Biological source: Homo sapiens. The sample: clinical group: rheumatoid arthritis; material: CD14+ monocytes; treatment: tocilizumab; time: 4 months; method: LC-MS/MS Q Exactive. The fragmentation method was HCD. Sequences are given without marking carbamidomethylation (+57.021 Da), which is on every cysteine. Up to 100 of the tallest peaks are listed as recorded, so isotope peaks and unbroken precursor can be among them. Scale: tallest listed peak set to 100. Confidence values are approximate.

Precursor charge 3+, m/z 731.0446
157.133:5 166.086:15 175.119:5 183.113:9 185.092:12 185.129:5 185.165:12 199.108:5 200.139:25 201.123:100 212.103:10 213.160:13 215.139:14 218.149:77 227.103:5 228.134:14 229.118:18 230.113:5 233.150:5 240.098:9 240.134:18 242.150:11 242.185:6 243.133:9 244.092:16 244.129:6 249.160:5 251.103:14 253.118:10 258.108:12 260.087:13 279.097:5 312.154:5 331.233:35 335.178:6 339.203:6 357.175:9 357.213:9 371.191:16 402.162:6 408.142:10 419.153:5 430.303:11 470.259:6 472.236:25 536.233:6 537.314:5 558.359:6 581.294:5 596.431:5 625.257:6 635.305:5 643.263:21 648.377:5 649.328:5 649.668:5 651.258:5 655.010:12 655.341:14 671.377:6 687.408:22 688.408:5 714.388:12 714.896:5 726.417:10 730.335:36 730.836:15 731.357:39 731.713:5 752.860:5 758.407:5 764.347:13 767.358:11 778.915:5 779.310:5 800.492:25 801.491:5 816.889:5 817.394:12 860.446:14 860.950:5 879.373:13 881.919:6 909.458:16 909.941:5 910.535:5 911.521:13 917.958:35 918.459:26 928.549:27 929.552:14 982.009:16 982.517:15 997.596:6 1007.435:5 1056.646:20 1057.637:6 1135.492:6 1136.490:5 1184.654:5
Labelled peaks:
| m/z | ion |
|---|---|
| 157.133 | int(IA-CO) |
| 185.129 | int(IA) |
| 185.165 | int(VI-CO) |
| 200.139 | y(2)-H2O |
| 201.123 | a(2) |
| 213.160 | int(VI) |
| 215.139 | int(LE-CO) |
| 218.149 | y(2) |
| 228.134 | int(QV) |
| 229.118 | b(2) |
| 230.113 | int(EQ-CO) |
| 240.098 | int(EQ-H2O) |
| 242.150 | int(QL) |
| 242.185 | int(LK) |
| 243.133 | int(LE) |
| 244.092 | int(DQ) |
| 244.129 | int(KD) |
| 251.103 | int(DY-CO) |
| 258.108 | int(EQ) |
| 279.097 | int(DY) |
| 331.233 | y(3) |
| 339.203 | b(3)-H2O |
| 357.175 | int(EQV) |
| 357.213 | b(3) |
| 371.191 | int(QLE) |
| 408.142 | int(DYE) |
| 430.303 | y(4) |
| 470.259 | int(LEQV) |
| 472.236 | b(4) |
| 536.233 | int(KDYE) |
| 558.359 | y(5) |
| 635.305 | b(5) |
| 648.377 | y(11)-NH3(2+) |
| 655.010 | y(16)(3+) |
| 655.341 | y(16)(3+) iso1 |
| 687.408 | y(6) |
| 688.408 | y(6) iso1 |
| 714.388 | y(12)(2+) |
| 714.896 | y(12)(2+) iso1 |
| 752.860 | b(12)(2+) |
| 764.347 | b(6) |
| 778.915 | y(13)(2+) |
| 800.492 | y(7) |
| 801.491 | y(7) iso1 |
| 817.394 | b(13)(2+) |
| 860.446 | y(14)(2+) |
| 860.950 | y(14)(2+) iso1 |
| 879.373 | b(7) |
| 909.458 | y(15)-NH3(2+) |
| 910.535 | y(8)-H2O |
| 911.521 | y(8)-NH3 |
| 917.958 | y(15)(2+) |
| 918.459 | y(15)(2+) iso1 |
| 928.549 | y(8) |
| 929.552 | y(8) iso1 |
| 982.009 | y(16)(2+) |
| 982.517 | y(16)(2+) iso1 |
| 1007.435 | b(8) |
| 1056.646 | y(9) |
| 1135.492 | b(9) |
| 1136.490 | b(9) iso1 |
Candidates:
1. DLKDYEDQQKQLEQVIAK (confidence 99%)
Formula: C95H155N25O34; Backbone bonds with an ion: 15 of 17; Source protein: Fibrinogen alpha chain (FGA, P02671); Position in protein: 193-210; Precursor neutral mass: 2190.112 Da; Order not fixed by the main ion series: D1-L2, A17-K18